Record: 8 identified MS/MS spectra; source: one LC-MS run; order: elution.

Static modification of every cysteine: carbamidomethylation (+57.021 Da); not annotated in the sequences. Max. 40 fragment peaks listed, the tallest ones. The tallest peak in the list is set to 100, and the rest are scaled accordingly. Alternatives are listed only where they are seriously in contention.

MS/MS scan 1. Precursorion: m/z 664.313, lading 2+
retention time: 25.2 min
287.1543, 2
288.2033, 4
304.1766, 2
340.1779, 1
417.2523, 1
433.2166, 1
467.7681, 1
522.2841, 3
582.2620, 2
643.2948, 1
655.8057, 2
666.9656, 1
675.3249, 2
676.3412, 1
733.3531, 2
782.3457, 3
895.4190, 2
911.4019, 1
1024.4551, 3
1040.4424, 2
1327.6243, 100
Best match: FREYADEELR
Posterior probability: 99%
Molecular formula: C58H86N16O20
Monoisotopic mass: 1326.6204 Da
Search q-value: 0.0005
Labelled peaks:
287.1543, 2 (b_2-NH3)
288.2033, 4 (y_2)
304.1766, 2 (b_2)
340.1779, 1 (unassigned)
417.2523, 1 (y_3)
433.2166, 1 (b_3)
467.7681, 1 (unassigned)
522.2841, 3 (unassigned)
582.2620, 2 (y_9-NH3++)
643.2948, 1 (y_5-H2O)
655.8057, 2 (prec-NH3++)
666.9656, 1 (unassigned)
675.3249, 2 (unassigned)
676.3412, 1 (unassigned)
733.3531, 2 (unassigned)
782.3457, 3 (b_6)
895.4190, 2 (y_7)
911.4019, 1 (b_7)
1024.4551, 3 (y_8)
1040.4424, 2 (b_8)
1327.6243, 100 (prec)

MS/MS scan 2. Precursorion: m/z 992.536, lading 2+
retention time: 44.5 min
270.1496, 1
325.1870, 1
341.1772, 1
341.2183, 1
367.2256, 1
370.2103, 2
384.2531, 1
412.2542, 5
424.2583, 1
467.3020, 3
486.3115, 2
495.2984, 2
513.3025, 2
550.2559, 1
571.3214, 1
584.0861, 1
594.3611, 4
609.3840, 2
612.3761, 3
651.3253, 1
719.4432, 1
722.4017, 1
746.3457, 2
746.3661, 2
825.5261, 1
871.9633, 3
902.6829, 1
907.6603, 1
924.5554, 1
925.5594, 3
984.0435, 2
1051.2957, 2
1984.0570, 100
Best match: AGIAVTVAGLAGKEPVQCSR
Posterior probability: 90%
Molecular formula: C84H146N26O27S
Monoisotopic mass: 1983.0571 Da
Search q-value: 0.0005
Labelled peaks:
270.1496, 1 (unassigned)
325.1870, 1 (unassigned)
341.1772, 1 (unassigned)
341.2183, 1 (unassigned)
367.2256, 1 (unassigned)
370.2103, 2 (unassigned)
384.2531, 1 (unassigned)
412.2542, 5 (b_5)
424.2583, 1 (unassigned)
467.3020, 3 (unassigned)
486.3115, 2 (unassigned)
495.2984, 2 (b_6-H2O)
513.3025, 2 (b_6)
550.2559, 1 (unassigned)
571.3214, 1 (unassigned)
584.0861, 1 (unassigned)
594.3611, 4 (b_7-H2O)
609.3840, 2 (unassigned)
612.3761, 3 (b_7)
651.3253, 1 (y_12++)
719.4432, 1 (unassigned)
722.4017, 1 (unassigned)
746.3457, 2 (unassigned)
746.3661, 2 (y_6)
825.5261, 1 (unassigned)
871.9633, 3 (y_17++)
902.6829, 1 (unassigned)
907.6603, 1 (unassigned)
924.5554, 1 (b_11)
925.5594, 3 (unassigned)
984.0435, 2 (unassigned)
1051.2957, 2 (unassigned)
1984.0570, 100 (prec)

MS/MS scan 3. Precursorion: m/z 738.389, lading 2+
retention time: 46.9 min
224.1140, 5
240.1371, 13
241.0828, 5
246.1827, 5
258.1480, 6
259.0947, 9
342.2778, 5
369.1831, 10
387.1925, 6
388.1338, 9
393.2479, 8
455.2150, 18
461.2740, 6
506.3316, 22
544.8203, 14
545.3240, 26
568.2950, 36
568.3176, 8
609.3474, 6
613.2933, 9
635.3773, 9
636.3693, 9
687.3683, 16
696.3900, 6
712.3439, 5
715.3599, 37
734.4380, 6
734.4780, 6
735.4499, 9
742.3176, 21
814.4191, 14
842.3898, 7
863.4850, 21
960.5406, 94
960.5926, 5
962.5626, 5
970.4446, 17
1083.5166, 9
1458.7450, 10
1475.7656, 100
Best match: [+42.0106]-SEEKPEVELFVK
Posterior probability: 99%
Molecular formula: C67H106N14O23
Monoisotopic mass: 1474.7555 Da
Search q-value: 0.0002
Labelled peaks:
224.1140, 5 (unassigned)
240.1371, 13 (unassigned)
241.0828, 5 (b_2-H2O)
246.1827, 5 (y_2)
258.1480, 6 (unassigned)
259.0947, 9 (b_2)
342.2778, 5 (unassigned)
369.1831, 10 (unassigned)
387.1925, 6 (unassigned)
388.1338, 9 (b_3)
393.2479, 8 (y_3)
455.2150, 18 (internal PEVE)
461.2740, 6 (unassigned)
506.3316, 22 (y_4)
544.8203, 14 (y_9++)
545.3240, 26 (unassigned)
568.2950, 36 (internal PEVEL)
568.3176, 8 (unassigned)
609.3474, 6 (y_10++)
613.2933, 9 (b_5)
635.3773, 9 (y_5)
636.3693, 9 (unassigned)
687.3683, 16 (unassigned)
696.3900, 6 (unassigned)
712.3439, 5 (unassigned)
715.3599, 37 (internal PEVELF)
734.4380, 6 (y_6)
734.4780, 6 (unassigned)
735.4499, 9 (unassigned)
742.3176, 21 (b_6)
814.4191, 14 (unassigned)
842.3898, 7 (unassigned)
863.4850, 21 (y_7)
960.5406, 94 (y_8)
960.5926, 5 (unassigned)
962.5626, 5 (unassigned)
970.4446, 17 (b_8)
1083.5166, 9 (b_9)
1458.7450, 10 (unassigned)
1475.7656, 100 (prec)

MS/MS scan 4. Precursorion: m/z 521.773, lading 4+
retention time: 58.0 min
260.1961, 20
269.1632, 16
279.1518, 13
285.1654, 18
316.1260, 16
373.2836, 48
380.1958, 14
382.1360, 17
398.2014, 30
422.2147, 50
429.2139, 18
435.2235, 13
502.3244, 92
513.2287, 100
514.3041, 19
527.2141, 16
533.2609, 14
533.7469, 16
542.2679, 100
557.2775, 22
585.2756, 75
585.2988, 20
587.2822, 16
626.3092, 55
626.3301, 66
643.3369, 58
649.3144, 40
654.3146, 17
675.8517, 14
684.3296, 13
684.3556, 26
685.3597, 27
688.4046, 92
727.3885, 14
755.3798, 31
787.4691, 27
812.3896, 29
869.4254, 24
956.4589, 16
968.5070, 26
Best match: KQKEEPEVDVDVWEILK
Posterior probability: 99%
Molecular formula: C94H150N22O31
Monoisotopic mass: 2083.0837 Da
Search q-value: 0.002
Labelled peaks:
260.1961, 20 (y_2)
269.1632, 16 (unassigned)
279.1518, 13 (unassigned)
285.1654, 18 (unassigned)
316.1260, 16 (unassigned)
373.2836, 48 (y_3)
380.1958, 14 (unassigned)
382.1360, 17 (unassigned)
398.2014, 30 (unassigned)
422.2147, 50 (unassigned)
429.2139, 18 (internal WEI)
435.2235, 13 (b_7++)
502.3244, 92 (y_4)
513.2287, 100 (unassigned)
514.3041, 19 (b_4)
527.2141, 16 (unassigned)
533.2609, 14 (b_9-H2O++)
533.7469, 16 (b_9-NH3++)
542.2679, 100 (b_9++)
557.2775, 22 (unassigned)
585.2756, 75 (unassigned)
585.2988, 20 (unassigned)
587.2822, 16 (unassigned)
626.3092, 55 (b_5-NH3)
626.3301, 66 (unassigned)
643.3369, 58 (b_5)
649.3144, 40 (b_11++)
654.3146, 17 (unassigned)
675.8517, 14 (unassigned)
684.3296, 13 (unassigned)
684.3556, 26 (unassigned)
685.3597, 27 (unassigned)
688.4046, 92 (y_5)
727.3885, 14 (unassigned)
755.3798, 31 (unassigned)
787.4691, 27 (y_6)
812.3896, 29 (unassigned)
869.4254, 24 (b_7)
956.4589, 16 (unassigned)
968.5070, 26 (b_8)

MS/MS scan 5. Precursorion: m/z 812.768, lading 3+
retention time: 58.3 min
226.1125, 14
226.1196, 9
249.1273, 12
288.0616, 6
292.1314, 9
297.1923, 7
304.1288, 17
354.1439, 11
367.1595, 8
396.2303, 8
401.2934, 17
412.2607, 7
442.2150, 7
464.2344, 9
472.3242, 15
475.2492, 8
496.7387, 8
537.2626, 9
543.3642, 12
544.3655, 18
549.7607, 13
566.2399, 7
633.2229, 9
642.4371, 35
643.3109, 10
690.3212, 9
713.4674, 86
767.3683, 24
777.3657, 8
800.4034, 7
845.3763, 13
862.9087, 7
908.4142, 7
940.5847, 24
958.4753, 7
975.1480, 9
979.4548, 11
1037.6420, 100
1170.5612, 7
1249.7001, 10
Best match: ASYVASEHLTQPDPGAVAVAAILR
Posterior probability: 90%
Molecular formula: C108H174N30O34
Monoisotopic mass: 2435.2809 Da
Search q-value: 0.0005
Labelled peaks:
226.1125, 14 (unassigned)
226.1196, 9 (internal QP)
249.1273, 12 (unassigned)
288.0616, 6 (unassigned)
292.1314, 9 (unassigned)
297.1923, 7 (unassigned)
304.1288, 17 (b_3-H2O)
354.1439, 11 (internal SEH)
367.1595, 8 (internal PDPG)
396.2303, 8 (unassigned)
401.2934, 17 (y_3)
412.2607, 7 (unassigned)
442.2150, 7 (unassigned)
464.2344, 9 (unassigned)
472.3242, 15 (y_4)
475.2492, 8 (unassigned)
496.7387, 8 (unassigned)
537.2626, 9 (unassigned)
543.3642, 12 (y_5)
544.3655, 18 (unassigned)
549.7607, 13 (unassigned)
566.2399, 7 (unassigned)
633.2229, 9 (unassigned)
642.4371, 35 (y_6)
643.3109, 10 (unassigned)
690.3212, 9 (b_7-H2O)
713.4674, 86 (y_7)
767.3683, 24 (unassigned)
777.3657, 8 (b_15++)
800.4034, 7 (unassigned)
845.3763, 13 (b_8)
862.9087, 7 (unassigned)
908.4142, 7 (unassigned)
940.5847, 24 (y_10)
958.4753, 7 (b_9)
975.1480, 9 (unassigned)
979.4548, 11 (unassigned)
1037.6420, 100 (y_11)
1170.5612, 7 (b_11-NH3)
1249.7001, 10 (unassigned)

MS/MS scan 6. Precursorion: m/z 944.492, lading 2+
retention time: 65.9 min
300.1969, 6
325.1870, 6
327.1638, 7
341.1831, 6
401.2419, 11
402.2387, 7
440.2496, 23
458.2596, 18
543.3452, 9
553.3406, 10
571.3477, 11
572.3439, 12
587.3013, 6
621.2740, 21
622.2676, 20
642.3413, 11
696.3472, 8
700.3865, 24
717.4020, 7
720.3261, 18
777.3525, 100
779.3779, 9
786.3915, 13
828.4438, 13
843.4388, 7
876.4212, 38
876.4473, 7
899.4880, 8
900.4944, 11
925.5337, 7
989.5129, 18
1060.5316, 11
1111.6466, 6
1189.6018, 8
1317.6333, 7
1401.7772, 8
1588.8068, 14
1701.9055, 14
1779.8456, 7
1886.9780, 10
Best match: SVITGLEQALVGVCEGQK
Posterior probability: 99%
Molecular formula: C80H138N22O28S
Monoisotopic mass: 1886.9772 Da
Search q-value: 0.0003
Labelled peaks:
300.1969, 6 (b_3)
325.1870, 6 (unassigned)
327.1638, 7 (unassigned)
341.1831, 6 (unassigned)
401.2419, 11 (b_4)
402.2387, 7 (unassigned)
440.2496, 23 (b_5-H2O)
458.2596, 18 (b_5)
543.3452, 9 (unassigned)
553.3406, 10 (b_6-H2O)
571.3477, 11 (b_6)
572.3439, 12 (unassigned)
587.3013, 6 (unassigned)
621.2740, 21 (y_5)
622.2676, 20 (unassigned)
642.3413, 11 (unassigned)
696.3472, 8 (unassigned)
700.3865, 24 (b_7)
717.4020, 7 (unassigned)
720.3261, 18 (y_6)
777.3525, 100 (y_7)
779.3779, 9 (unassigned)
786.3915, 13 (y_15-NH3++)
828.4438, 13 (b_8)
843.4388, 7 (unassigned)
876.4212, 38 (y_8)
876.4473, 7 (unassigned)
899.4880, 8 (b_9)
900.4944, 11 (unassigned)
925.5337, 7 (unassigned)
989.5129, 18 (y_9)
1060.5316, 11 (y_10)
1111.6466, 6 (b_11)
1189.6018, 8 (unassigned)
1317.6333, 7 (y_12)
1401.7772, 8 (unassigned)
1588.8068, 14 (y_15)
1701.9055, 14 (y_16)
1779.8456, 7 (unassigned)
1886.9780, 10 (unassigned)

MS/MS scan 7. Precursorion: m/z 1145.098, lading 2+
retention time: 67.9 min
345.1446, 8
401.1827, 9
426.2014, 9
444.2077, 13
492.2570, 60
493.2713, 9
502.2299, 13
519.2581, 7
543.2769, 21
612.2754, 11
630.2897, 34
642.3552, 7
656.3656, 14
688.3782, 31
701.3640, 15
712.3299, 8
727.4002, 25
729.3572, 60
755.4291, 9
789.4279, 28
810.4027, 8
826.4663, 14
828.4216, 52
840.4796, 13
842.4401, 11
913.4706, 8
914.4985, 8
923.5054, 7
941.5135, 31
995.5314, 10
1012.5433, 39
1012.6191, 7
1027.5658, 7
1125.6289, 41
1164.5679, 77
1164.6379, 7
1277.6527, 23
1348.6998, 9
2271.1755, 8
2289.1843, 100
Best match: WVDTQVVLALPYDTPVPGYR
Posterior probability: 99%
Molecular formula: C108H161N25O30
Monoisotopic mass: 2288.1841 Da
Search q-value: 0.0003
Labelled peaks:
345.1446, 8 (unassigned)
401.1827, 9 (b_3)
426.2014, 9 (unassigned)
444.2077, 13 (internal VDTQ)
492.2570, 60 (y_4)
493.2713, 9 (unassigned)
502.2299, 13 (b_4)
519.2581, 7 (unassigned)
543.2769, 21 (unassigned)
612.2754, 11 (b_5-H2O)
630.2897, 34 (b_5)
642.3552, 7 (unassigned)
656.3656, 14 (unassigned)
688.3782, 31 (y_6)
701.3640, 15 (a_6)
712.3299, 8 (b_6-NH3)
727.4002, 25 (unassigned)
729.3572, 60 (b_6)
755.4291, 9 (unassigned)
789.4279, 28 (y_7)
810.4027, 8 (unassigned)
826.4663, 14 (unassigned)
828.4216, 52 (b_7)
840.4796, 13 (unassigned)
842.4401, 11 (unassigned)
913.4706, 8 (unassigned)
914.4985, 8 (unassigned)
923.5054, 7 (b_8-H2O)
941.5135, 31 (b_8)
995.5314, 10 (unassigned)
1012.5433, 39 (b_9)
1012.6191, 7 (unassigned)
1027.5658, 7 (unassigned)
1125.6289, 41 (b_10)
1164.5679, 77 (y_10)
1164.6379, 7 (unassigned)
1277.6527, 23 (y_11)
1348.6998, 9 (y_12)
2271.1755, 8 (unassigned)
2289.1843, 100 (prec)

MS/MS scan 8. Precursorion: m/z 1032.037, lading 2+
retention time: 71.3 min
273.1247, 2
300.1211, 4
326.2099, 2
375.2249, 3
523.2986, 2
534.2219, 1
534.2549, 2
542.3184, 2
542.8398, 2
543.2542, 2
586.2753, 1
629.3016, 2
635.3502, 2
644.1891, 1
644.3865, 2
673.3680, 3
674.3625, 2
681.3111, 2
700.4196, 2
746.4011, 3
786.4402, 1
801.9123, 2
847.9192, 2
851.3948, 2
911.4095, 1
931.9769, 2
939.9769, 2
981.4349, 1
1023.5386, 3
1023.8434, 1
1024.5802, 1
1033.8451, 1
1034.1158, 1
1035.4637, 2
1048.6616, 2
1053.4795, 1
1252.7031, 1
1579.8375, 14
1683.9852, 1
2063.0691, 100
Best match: LAPSDYFGEIALLMNRPR
Posterior probability: 90%
Molecular formula: C93H147N25O26S
Monoisotopic mass: 2062.0670 Da
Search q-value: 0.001
Labelled peaks:
273.1247, 2 (unassigned)
300.1211, 4 (unassigned)
326.2099, 2 (unassigned)
375.2249, 3 (unassigned)
523.2986, 2 (unassigned)
534.2219, 1 (unassigned)
534.2549, 2 (unassigned)
542.3184, 2 (y_4)
542.8398, 2 (unassigned)
543.2542, 2 (unassigned)
586.2753, 1 (unassigned)
629.3016, 2 (b_6-H2O)
635.3502, 2 (y_11++)
644.1891, 1 (unassigned)
644.3865, 2 (unassigned)
673.3680, 3 (y_5)
674.3625, 2 (unassigned)
681.3111, 2 (unassigned)
700.4196, 2 (unassigned)
746.4011, 3 (unassigned)
786.4402, 1 (y_6)
801.9123, 2 (unassigned)
847.9192, 2 (unassigned)
851.3948, 2 (b_8)
911.4095, 1 (unassigned)
931.9769, 2 (unassigned)
939.9769, 2 (y_16++)
981.4349, 1 (unassigned)
1023.5386, 3 (prec-NH3++)
1023.8434, 1 (unassigned)
1024.5802, 1 (unassigned)
1033.8451, 1 (unassigned)
1034.1158, 1 (unassigned)
1035.4637, 2 (unassigned)
1048.6616, 2 (unassigned)
1053.4795, 1 (unassigned)
1252.7031, 1 (y_11-NH3)
1579.8375, 14 (y_13)
1683.9852, 1 (unassigned)
2063.0691, 100 (prec)

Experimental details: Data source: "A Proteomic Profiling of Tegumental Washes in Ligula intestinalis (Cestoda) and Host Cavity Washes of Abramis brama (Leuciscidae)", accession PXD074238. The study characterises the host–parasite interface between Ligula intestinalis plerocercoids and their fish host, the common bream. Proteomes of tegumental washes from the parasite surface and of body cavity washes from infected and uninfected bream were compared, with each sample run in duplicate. The sample: extract: PBS wash with protease inhibitors. Protease for the digest: trypsin. The instrument used was timsTOF Pro.